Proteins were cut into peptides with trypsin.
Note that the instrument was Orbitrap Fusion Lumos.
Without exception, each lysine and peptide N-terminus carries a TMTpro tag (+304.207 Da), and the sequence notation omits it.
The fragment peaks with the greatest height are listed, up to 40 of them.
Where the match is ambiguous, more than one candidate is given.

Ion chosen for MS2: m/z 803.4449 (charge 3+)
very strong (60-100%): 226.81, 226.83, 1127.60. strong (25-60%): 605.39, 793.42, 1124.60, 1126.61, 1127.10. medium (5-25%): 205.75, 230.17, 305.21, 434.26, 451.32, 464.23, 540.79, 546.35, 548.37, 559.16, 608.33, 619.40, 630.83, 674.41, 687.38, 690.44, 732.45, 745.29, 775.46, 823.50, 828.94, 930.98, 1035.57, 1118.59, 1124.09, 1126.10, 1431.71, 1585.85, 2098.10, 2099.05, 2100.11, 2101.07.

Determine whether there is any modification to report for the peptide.
No, none to report.

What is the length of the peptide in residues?
16 residues long.

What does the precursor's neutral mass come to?
Mass (neutral) 2407.313 Da, computed as (m/z − 1.00728) × 3.

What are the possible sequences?
1) EAHALRDYLPDAFGPK 0.99

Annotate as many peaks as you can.
ion	m/z
whole tag	305.21
b1	434.26
y1	451.32
b7-NH3++	540.79
y2	548.37
y3	605.39
b8++	630.83
b9++	687.38
b11++	793.42
y5	823.50
b12++	828.94
b14++	930.98
y7	1035.57
b11	1585.85

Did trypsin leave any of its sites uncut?
The missed-cleavage count is 1, with no cut after R6.